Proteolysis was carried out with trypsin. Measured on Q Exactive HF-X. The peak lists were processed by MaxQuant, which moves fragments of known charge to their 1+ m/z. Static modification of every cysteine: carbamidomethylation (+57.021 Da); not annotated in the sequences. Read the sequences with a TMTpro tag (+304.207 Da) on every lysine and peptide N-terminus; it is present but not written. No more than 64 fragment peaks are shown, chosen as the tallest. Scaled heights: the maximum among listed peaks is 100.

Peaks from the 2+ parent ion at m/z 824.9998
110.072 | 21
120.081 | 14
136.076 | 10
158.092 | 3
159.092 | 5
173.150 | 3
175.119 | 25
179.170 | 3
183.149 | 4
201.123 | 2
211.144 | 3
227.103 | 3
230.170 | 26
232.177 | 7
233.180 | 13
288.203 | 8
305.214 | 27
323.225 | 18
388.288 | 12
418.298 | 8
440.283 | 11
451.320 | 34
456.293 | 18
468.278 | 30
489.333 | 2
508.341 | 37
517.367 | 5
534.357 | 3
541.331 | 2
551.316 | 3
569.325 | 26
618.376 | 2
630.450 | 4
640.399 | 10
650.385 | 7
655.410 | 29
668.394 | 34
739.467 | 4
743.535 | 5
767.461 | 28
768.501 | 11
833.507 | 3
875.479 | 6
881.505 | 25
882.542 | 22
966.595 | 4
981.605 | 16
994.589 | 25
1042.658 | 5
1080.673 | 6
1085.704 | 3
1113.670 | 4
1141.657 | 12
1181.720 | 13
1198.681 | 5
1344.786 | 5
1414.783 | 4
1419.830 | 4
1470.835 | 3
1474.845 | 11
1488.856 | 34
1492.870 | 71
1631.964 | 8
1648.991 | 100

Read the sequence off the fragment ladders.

Precursor m/z 824.9998 at 2+ works out to 1647.985 Da neutral mass.

The y ladder begins at 19.018 (water plus a proton) and is read from the C-terminus:
y1 451.320: +432.302 = K(+304.21)
y2 508.341: +57.021 = G
y3 655.410: +147.069 = F
y4 768.501: +113.091 = L/I
y5 882.542: +114.041 = N
y6 981.605: +99.063 = V
y7 1080.673: +99.068 = V
y8 1181.720: +101.047 = T
Between the last y ion and the whole peptide (MH+): 467.27 = Y with the terminal +304.21

b ions read from the N-terminal end; the starting point is a proton (1.007):
b1 468.278: +467.271 = Y with the terminal +304.21
b2 569.325: +101.047 = T
b3 668.394: +99.069 = V
b4 767.461: +99.067 = V
b5 881.505: +114.044 = N
b6 994.589: +113.084 = L/I
b7 1141.657: +147.068 = F
b8 1198.681: +57.024 = G
MH+ minus water minus the last b ion: 432.30 = K(+304.21)

Peptide matched to the spectrum: YTVVNLFGK, computed mass 1647.985 Da. The masses do not tell L from I, so that choice is not read from the ladders.

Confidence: very high, 99%
Matched peaks:
Imm-F	120.081
Imm-Y	136.076
int TV	201.123
tag ion	305.214
a1	440.283
y1	451.320
b1	468.278
y2	508.341
a2	541.331
b2-H2O	551.316
b2	569.325
a3	640.399
b3-H2O	650.385
y3	655.410
b3	668.394
a4	739.467
b4	767.461
y4	768.501
b5	881.505
y5	882.542
a6	966.595
y6	981.605
b6	994.589
y7	1080.673
a7	1113.670
b7	1141.657
y8	1181.720
b8	1198.681
parent	1648.991